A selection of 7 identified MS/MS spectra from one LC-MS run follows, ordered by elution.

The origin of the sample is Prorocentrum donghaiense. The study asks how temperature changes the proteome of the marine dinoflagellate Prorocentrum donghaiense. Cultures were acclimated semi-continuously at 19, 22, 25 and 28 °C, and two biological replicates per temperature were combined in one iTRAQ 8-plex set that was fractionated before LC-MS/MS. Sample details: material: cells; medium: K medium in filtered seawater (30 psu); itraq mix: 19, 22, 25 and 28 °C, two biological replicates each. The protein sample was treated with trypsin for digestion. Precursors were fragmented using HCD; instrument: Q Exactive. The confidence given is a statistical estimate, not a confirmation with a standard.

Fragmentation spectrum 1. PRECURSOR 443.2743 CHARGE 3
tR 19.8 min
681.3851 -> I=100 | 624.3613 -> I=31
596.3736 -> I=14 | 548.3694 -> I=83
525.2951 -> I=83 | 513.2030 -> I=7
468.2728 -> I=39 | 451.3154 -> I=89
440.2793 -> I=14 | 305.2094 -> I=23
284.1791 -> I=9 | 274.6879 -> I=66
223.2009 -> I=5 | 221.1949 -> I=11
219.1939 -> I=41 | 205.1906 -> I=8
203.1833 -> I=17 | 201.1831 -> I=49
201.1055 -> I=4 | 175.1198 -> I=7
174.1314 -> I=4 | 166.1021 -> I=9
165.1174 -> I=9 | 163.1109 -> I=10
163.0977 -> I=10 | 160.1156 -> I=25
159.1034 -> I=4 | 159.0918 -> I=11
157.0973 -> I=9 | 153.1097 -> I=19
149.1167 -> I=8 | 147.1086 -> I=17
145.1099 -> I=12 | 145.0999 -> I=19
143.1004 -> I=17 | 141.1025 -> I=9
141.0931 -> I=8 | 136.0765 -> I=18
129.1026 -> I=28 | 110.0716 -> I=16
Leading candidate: [+304.2054]-YGVGVPK[+304.2054], probability 0.90
Intensity explained: 62%; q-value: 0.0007; Protein: Succinate--CoA ligase [ADP-forming] subunit beta, mitochondrial (PCOR1329_LOCUS61974, A0ABN9VWU7); Location: 46-52; Neutral mass: 1326.801 Da; Residues the ladder does not order: none
Ions assigned:
681.3851 -> I=100 b4 | 624.3613 -> I=31 b3
596.3736 -> I=14 a3 | 548.3694 -> I=83 y2
525.2951 -> I=83 b2 | 513.2030 -> I=7 ?
468.2728 -> I=39 b1 | 451.3154 -> I=89 y1
440.2793 -> I=14 a1 | 305.2094 -> I=23 tag ion
284.1791 -> I=9 ? | 274.6879 -> I=66 y2²⁺
223.2009 -> I=5 ? | 221.1949 -> I=11 ?
219.1939 -> I=41 ? | 205.1906 -> I=8 ?
203.1833 -> I=17 ? | 201.1831 -> I=49 ?
201.1055 -> I=4 ? | 175.1198 -> I=7 ?
174.1314 -> I=4 ? | 166.1021 -> I=9 ?
165.1174 -> I=9 ? | 163.1109 -> I=10 ?
163.0977 -> I=10 ? | 160.1156 -> I=25 ?
159.1034 -> I=4 ? | 159.0918 -> I=11 ?
157.0973 -> I=9 internal GV | 153.1097 -> I=19 ?
149.1167 -> I=8 ? | 147.1086 -> I=17 ?
145.1099 -> I=12 ? | 145.0999 -> I=19 ?
143.1004 -> I=17 ? | 141.1025 -> I=9 ?
141.0931 -> I=8 ? | 136.0765 -> I=18 imm Y
129.1026 -> I=28 internal GV-CO | 110.0716 -> I=16 ?

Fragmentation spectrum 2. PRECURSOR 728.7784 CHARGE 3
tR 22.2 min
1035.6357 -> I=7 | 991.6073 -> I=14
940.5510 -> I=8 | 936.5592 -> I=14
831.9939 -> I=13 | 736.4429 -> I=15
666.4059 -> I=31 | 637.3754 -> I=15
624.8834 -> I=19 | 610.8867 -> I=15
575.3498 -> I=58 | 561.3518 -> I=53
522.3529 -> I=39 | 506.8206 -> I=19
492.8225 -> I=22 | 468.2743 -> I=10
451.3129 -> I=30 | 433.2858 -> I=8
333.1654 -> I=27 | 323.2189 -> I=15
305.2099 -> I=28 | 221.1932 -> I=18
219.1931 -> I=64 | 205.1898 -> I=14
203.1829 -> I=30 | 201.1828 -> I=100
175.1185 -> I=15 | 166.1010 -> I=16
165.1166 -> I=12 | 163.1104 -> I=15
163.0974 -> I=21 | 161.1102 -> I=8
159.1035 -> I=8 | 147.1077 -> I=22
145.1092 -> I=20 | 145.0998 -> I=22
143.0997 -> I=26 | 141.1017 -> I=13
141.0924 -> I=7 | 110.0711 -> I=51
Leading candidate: [+304.2054]-K[+304.2054]QFHVTVVDAK[+304.2054], probability 0.99
Intensity explained: 37%; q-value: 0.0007; Protein: FAD/NAD(P)-binding domain-containing protein (PCOR1329_LOCUS173, A0ABN9PA78); Location: 513-523; Neutral mass: 2183.313 Da; Residues the ladder does not order: K1-Q2, T6-V7
Ions assigned:
1035.6357 -> I=7 y7 | 991.6073 -> I=14 ?
940.5510 -> I=8 ? | 936.5592 -> I=14 y6
831.9939 -> I=13 b9²⁺ | 736.4429 -> I=15 y4
666.4059 -> I=31 b6-H2O²⁺ | 637.3754 -> I=15 y3
624.8834 -> I=19 b5²⁺ | 610.8867 -> I=15 ?
575.3498 -> I=58 b4²⁺ | 561.3518 -> I=53 ?
522.3529 -> I=39 y2 | 506.8206 -> I=19 b3²⁺
492.8225 -> I=22 ? | 468.2743 -> I=10 ?
451.3129 -> I=30 y1 | 433.2858 -> I=8 b2²⁺
333.1654 -> I=27 ? | 323.2189 -> I=15 ?
305.2099 -> I=28 tag ion | 221.1932 -> I=18 ?
219.1931 -> I=64 ? | 205.1898 -> I=14 ?
203.1829 -> I=30 ? | 201.1828 -> I=100 ?
175.1185 -> I=15 ? | 166.1010 -> I=16 ?
165.1166 -> I=12 ? | 163.1104 -> I=15 ?
163.0974 -> I=21 ? | 161.1102 -> I=8 ?
159.1035 -> I=8 ? | 147.1077 -> I=22 ?
145.1092 -> I=20 ? | 145.0998 -> I=22 ?
143.0997 -> I=26 ? | 141.1017 -> I=13 ?
141.0924 -> I=7 ? | 110.0711 -> I=51 imm H

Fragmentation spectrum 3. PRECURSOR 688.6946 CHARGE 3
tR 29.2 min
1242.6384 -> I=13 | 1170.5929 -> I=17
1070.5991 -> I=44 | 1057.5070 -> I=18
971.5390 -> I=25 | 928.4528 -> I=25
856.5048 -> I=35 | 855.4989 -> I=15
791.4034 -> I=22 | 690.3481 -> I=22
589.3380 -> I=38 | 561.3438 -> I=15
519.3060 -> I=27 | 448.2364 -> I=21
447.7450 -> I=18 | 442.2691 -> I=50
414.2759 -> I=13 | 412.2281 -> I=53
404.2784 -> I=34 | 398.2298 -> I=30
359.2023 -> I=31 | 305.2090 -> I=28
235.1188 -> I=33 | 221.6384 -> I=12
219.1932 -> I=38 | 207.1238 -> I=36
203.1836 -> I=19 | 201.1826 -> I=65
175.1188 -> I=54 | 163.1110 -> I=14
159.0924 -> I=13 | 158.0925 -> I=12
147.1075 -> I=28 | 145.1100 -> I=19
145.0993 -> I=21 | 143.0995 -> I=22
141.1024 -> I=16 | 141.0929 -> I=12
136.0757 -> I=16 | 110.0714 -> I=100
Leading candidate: [+304.2054]-HFPHAIEHTIEWSR, probability 0.99
Intensity explained: 53%; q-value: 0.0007; Protein: Ubiquitin-activating enzyme E1 C-terminal domain-containing protein (PCOR1329_LOCUS72608, A0ABN9X1U1); Location: 221-234; Neutral mass: 2063.062 Da; Residues the ladder does not order: P3-H4, I10-E11, W12-S13
Ions assigned:
1242.6384 -> I=13 ? | 1170.5929 -> I=17 y9
1070.5991 -> I=44 ? | 1057.5070 -> I=18 y8
971.5390 -> I=25 ? | 928.4528 -> I=25 y7
856.5048 -> I=35 ? | 855.4989 -> I=15 ?
791.4034 -> I=22 y6 | 690.3481 -> I=22 y5
589.3380 -> I=38 b2 | 561.3438 -> I=15 a2
519.3060 -> I=27 ? | 448.2364 -> I=21 y3
447.7450 -> I=18 b5²⁺ | 442.2691 -> I=50 b1
414.2759 -> I=13 a1 | 412.2281 -> I=53 b4²⁺
404.2784 -> I=34 ? | 398.2298 -> I=30 ?
359.2023 -> I=31 ? | 305.2090 -> I=28 tag ion
235.1188 -> I=33 internal PH | 221.6384 -> I=12 b1²⁺
219.1932 -> I=38 ? | 207.1238 -> I=36 internal PH-CO
203.1836 -> I=19 ? | 201.1826 -> I=65 ?
175.1188 -> I=54 y1 | 163.1110 -> I=14 ?
159.0924 -> I=13 imm W | 158.0925 -> I=12 y1-NH3
147.1075 -> I=28 ? | 145.1100 -> I=19 ?
145.0993 -> I=21 ? | 143.0995 -> I=22 ?
141.1024 -> I=16 ? | 141.0929 -> I=12 ?
136.0757 -> I=16 ? | 110.0714 -> I=100 imm H

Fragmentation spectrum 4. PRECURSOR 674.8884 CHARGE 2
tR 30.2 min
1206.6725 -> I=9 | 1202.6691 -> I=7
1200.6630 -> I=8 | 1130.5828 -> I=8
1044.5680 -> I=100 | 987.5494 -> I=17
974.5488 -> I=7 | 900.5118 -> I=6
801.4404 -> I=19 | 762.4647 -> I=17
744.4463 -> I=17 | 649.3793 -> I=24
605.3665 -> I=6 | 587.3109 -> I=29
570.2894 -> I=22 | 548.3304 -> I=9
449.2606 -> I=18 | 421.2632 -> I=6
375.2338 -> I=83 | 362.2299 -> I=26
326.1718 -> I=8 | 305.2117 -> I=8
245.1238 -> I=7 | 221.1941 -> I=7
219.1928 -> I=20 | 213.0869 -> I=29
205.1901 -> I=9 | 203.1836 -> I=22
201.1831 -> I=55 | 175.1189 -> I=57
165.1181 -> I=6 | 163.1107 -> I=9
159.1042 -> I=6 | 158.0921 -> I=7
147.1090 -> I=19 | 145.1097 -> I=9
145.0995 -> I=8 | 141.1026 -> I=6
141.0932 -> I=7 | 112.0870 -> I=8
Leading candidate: [+304.2054]-GSVTIPDISR, probability 0.99
Intensity explained: 57%; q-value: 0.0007; Protein: K Homology domain-containing protein (PCOR1329_LOCUS66538, A0ABN9WEC0); Location: 133-142; Neutral mass: 1347.762 Da; Residues the ladder does not order: P6-D7, I8-S9
Ions assigned:
1206.6725 -> I=9 ? | 1202.6691 -> I=7 ?
1200.6630 -> I=8 ? | 1130.5828 -> I=8 ?
1044.5680 -> I=100 ? | 987.5494 -> I=17 y9
974.5488 -> I=7 b7 | 900.5118 -> I=6 y8
801.4404 -> I=19 y7 | 762.4647 -> I=17 b5
744.4463 -> I=17 b5-H2O | 649.3793 -> I=24 b4
605.3665 -> I=6 ? | 587.3109 -> I=29 y5
570.2894 -> I=22 y5-NH3 | 548.3304 -> I=9 b3
449.2606 -> I=18 b2 | 421.2632 -> I=6 a2
375.2338 -> I=83 y3 | 362.2299 -> I=26 b1
326.1718 -> I=8 internal IPD | 305.2117 -> I=8 tag ion
245.1238 -> I=7 y2-NH3 | 221.1941 -> I=7 ?
219.1928 -> I=20 ? | 213.0869 -> I=29 internal PD
205.1901 -> I=9 ? | 203.1836 -> I=22 ?
201.1831 -> I=55 ? | 175.1189 -> I=57 y1
165.1181 -> I=6 ? | 163.1107 -> I=9 ?
159.1042 -> I=6 ? | 158.0921 -> I=7 y1-NH3
147.1090 -> I=19 ? | 145.1097 -> I=9 ?
145.0995 -> I=8 ? | 141.1026 -> I=6 ?
141.0932 -> I=7 ? | 112.0870 -> I=8 imm R-NH3

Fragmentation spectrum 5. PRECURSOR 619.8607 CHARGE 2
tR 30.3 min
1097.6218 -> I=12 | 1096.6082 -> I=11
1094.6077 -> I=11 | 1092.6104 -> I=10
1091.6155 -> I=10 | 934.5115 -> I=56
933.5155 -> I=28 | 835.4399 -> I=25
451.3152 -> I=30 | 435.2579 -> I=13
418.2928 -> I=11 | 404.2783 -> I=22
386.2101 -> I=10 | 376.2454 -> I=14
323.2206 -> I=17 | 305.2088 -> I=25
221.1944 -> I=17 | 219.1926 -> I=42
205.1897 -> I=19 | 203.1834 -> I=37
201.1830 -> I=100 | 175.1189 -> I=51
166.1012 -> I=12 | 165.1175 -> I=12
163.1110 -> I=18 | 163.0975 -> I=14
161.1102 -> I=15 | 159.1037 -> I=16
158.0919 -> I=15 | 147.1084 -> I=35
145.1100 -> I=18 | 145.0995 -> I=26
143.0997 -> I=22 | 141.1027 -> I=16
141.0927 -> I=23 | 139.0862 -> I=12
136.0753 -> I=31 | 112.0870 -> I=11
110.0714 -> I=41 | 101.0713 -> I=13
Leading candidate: [+304.2054]-VGSQIFGAR, probability 0.90
Intensity explained: 15%; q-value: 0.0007; Protein: Pyridoxal phosphate homeostasis protein (PCOR1329_LOCUS11559, A0ABN9QFW7); Location: 256-264; Neutral mass: 1237.707 Da; Residues the ladder does not order: G2-A8
Ions assigned:
1097.6218 -> I=12 ? | 1096.6082 -> I=11 ?
1094.6077 -> I=11 ? | 1092.6104 -> I=10 ?
1091.6155 -> I=10 ? | 934.5115 -> I=56 ?
933.5155 -> I=28 ? | 835.4399 -> I=25 y8
451.3152 -> I=30 ? | 435.2579 -> I=13 ?
418.2928 -> I=11 ? | 404.2783 -> I=22 b1
386.2101 -> I=10 ? | 376.2454 -> I=14 ?
323.2206 -> I=17 ? | 305.2088 -> I=25 ?
221.1944 -> I=17 ? | 219.1926 -> I=42 ?
205.1897 -> I=19 ? | 203.1834 -> I=37 ?
201.1830 -> I=100 ? | 175.1189 -> I=51 y1
166.1012 -> I=12 ? | 165.1175 -> I=12 ?
163.1110 -> I=18 ? | 163.0975 -> I=14 ?
161.1102 -> I=15 ? | 159.1037 -> I=16 ?
158.0919 -> I=15 y1-NH3 | 147.1084 -> I=35 ?
145.1100 -> I=18 ? | 145.0995 -> I=26 ?
143.0997 -> I=22 ? | 141.1027 -> I=16 ?
141.0927 -> I=23 ? | 139.0862 -> I=12 ?
136.0753 -> I=31 ? | 112.0870 -> I=11 imm R-NH3
110.0714 -> I=41 ? | 101.0713 -> I=13 imm Q

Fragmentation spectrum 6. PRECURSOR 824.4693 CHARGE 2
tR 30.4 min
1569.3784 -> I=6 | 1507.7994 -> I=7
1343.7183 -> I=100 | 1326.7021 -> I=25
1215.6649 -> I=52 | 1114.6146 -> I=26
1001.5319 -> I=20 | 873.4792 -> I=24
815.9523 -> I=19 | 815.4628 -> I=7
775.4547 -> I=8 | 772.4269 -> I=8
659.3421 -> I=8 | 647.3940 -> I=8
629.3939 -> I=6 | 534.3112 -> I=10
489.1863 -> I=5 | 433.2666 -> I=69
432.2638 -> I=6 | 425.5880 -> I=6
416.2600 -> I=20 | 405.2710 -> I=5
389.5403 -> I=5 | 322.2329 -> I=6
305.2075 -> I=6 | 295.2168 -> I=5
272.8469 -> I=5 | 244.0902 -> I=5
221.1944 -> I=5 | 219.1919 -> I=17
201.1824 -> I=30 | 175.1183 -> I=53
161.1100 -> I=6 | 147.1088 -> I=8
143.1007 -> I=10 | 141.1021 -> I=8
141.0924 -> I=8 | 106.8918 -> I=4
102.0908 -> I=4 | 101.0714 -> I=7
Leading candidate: [+304.2054]-QTLQTINEQIR, probability 0.99
Intensity explained: 72%; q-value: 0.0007; Neutral mass: 1646.924 Da; Residues the ladder does not order: N7-E8, Q9-I10
Ions assigned:
1569.3784 -> I=6 ? | 1507.7994 -> I=7 ?
1343.7183 -> I=100 b9-NH3 | 1326.7021 -> I=25 ?
1215.6649 -> I=52 y10 | 1114.6146 -> I=26 y9
1001.5319 -> I=20 y8 | 873.4792 -> I=24 y7
815.9523 -> I=19 p-NH3²⁺ | 815.4628 -> I=7 p-H2O²⁺
775.4547 -> I=8 b4 | 772.4269 -> I=8 y6
659.3421 -> I=8 y5 | 647.3940 -> I=8 b3
629.3939 -> I=6 b3-H2O | 534.3112 -> I=10 b2
489.1863 -> I=5 ? | 433.2666 -> I=69 b1
432.2638 -> I=6 ? | 425.5880 -> I=6 ?
416.2600 -> I=20 y3 | 405.2710 -> I=5 a1
389.5403 -> I=5 ? | 322.2329 -> I=6 ?
305.2075 -> I=6 ? | 295.2168 -> I=5 ?
272.8469 -> I=5 ? | 244.0902 -> I=5 internal NE
221.1944 -> I=5 ? | 219.1919 -> I=17 ?
201.1824 -> I=30 ? | 175.1183 -> I=53 y1
161.1100 -> I=6 ? | 147.1088 -> I=8 ?
143.1007 -> I=10 ? | 141.1021 -> I=8 ?
141.0924 -> I=8 ? | 106.8918 -> I=4 ?
102.0908 -> I=4 ? | 101.0714 -> I=7 imm Q

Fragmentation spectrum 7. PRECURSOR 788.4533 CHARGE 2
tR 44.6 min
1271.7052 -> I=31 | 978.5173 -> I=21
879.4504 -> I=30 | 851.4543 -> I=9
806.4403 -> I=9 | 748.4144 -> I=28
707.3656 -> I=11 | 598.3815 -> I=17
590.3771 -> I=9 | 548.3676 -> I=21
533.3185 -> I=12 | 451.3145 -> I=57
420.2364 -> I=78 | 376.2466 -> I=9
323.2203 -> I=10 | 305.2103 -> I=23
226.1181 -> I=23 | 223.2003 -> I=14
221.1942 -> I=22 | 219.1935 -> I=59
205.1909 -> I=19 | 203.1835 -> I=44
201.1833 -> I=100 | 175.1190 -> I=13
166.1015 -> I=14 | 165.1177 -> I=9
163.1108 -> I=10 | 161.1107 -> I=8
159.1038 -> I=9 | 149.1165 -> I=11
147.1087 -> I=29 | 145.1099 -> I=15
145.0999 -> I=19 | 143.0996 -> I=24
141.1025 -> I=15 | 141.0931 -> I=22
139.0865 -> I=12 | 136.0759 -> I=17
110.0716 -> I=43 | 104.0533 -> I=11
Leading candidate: [+304.2054]-DLTNMVFK[+304.2054], probability 0.99
Intensity explained: 31%; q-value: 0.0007; Protein: Uncharacterized protein (PCOR1329_LOCUS9937, A0ABN9QFL9); Location: 1-8; Neutral mass: 1574.892 Da; Residues the ladder does not order: T3-N4
Ions assigned:
1271.7052 -> I=31 ? | 978.5173 -> I=21 b6
879.4504 -> I=30 b5 | 851.4543 -> I=9 a5
806.4403 -> I=9 ? | 748.4144 -> I=28 b4
707.3656 -> I=11 ? | 598.3815 -> I=17 y2
590.3771 -> I=9 ? | 548.3676 -> I=21 ?
533.3185 -> I=12 b2 | 451.3145 -> I=57 y1
420.2364 -> I=78 b1 | 376.2466 -> I=9 ?
323.2203 -> I=10 ? | 305.2103 -> I=23 tag ion
226.1181 -> I=23 ? | 223.2003 -> I=14 ?
221.1942 -> I=22 ? | 219.1935 -> I=59 ?
205.1909 -> I=19 ? | 203.1835 -> I=44 ?
201.1833 -> I=100 ? | 175.1190 -> I=13 ?
166.1015 -> I=14 ? | 165.1177 -> I=9 ?
163.1108 -> I=10 ? | 161.1107 -> I=8 ?
159.1038 -> I=9 ? | 149.1165 -> I=11 ?
147.1087 -> I=29 ? | 145.1099 -> I=15 ?
145.0999 -> I=19 ? | 143.0996 -> I=24 ?
141.1025 -> I=15 ? | 141.0931 -> I=22 ?
139.0865 -> I=12 ? | 136.0759 -> I=17 ?
110.0716 -> I=43 ? | 104.0533 -> I=11 imm M